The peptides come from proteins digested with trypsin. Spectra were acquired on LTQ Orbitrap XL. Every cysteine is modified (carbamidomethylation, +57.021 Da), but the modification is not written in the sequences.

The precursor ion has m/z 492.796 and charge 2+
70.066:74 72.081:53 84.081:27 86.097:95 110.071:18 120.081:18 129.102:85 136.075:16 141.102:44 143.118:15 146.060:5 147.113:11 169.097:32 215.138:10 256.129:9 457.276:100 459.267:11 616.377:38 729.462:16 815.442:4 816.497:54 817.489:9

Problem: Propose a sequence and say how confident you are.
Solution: APSLAELRK (confidence 0.99)

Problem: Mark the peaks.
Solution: [(147.113, "y1"), (616.377, "y5"), (729.462, "y6"), (816.497, "y7"), (457.276, "y8^2"), (169.097, "b2"), (256.129, "b3"), (129.102, "y1-H2O"), (141.102, "a2"), (70.066, "Imm-P"), (84.081, "Imm-K-NH3"), (86.097, "Imm-L/I")]

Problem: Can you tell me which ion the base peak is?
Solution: m/z 457.276 is labelled y8^2, which refers to the last 8 residues (PSLAELRK), charge 2+.